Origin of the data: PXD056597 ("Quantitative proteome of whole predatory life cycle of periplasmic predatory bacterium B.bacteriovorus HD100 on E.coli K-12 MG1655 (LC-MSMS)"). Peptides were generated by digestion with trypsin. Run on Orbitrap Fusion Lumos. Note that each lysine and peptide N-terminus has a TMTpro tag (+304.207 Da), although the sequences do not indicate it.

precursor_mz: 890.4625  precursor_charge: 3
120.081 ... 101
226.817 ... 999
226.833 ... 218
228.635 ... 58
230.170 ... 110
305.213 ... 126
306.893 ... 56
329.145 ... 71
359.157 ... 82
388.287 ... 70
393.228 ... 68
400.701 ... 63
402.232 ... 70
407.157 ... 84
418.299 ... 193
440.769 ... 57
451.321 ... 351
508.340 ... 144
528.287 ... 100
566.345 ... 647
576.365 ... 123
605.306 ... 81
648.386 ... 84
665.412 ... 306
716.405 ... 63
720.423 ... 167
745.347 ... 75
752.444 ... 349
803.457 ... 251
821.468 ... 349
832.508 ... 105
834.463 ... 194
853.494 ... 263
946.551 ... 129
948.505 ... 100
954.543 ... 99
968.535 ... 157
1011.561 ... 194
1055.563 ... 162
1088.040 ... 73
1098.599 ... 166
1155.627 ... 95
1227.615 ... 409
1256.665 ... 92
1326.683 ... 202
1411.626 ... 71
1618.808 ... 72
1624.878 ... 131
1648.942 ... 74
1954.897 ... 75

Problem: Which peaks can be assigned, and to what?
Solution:
- y1+ +K, 451.321
- y2+ +D, 566.345
- y3+ +V, 665.412
- y4+ +S, 752.444
- y5+ +T, 853.494
- y6+ +T, 954.543
- y7+ +G, 1011.561
- y8+ +S, 1098.599
- y10+ +GT, 1256.665
- b1+ +L, 418.299
- b3+ +GT, 576.365
- b5+ +GS, 720.423
- b6+ +T, 821.468
- b7+ +F, 968.535
- b8+ +S, 1055.563
- b10+ +GD, 1227.615
- b11+ +V, 1326.683
- y3-NH3+, 648.386
- b6-H2O+, 803.457
- internal-SGDV, 359.157
- internal-FSGD, 407.157
- immonium F, 120.081
- cleaved tag, 305.213

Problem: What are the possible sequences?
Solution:
1. LGTGSTFSGDVSGTSGTTSVDK: 99%
Another precursor seems to contribute: LTEALNPNDKG/2 at m/z 890.51, with y2+ 508.340, b5+ 832.508, y5+ 834.463, b6+ 946.551, y6+ 948.505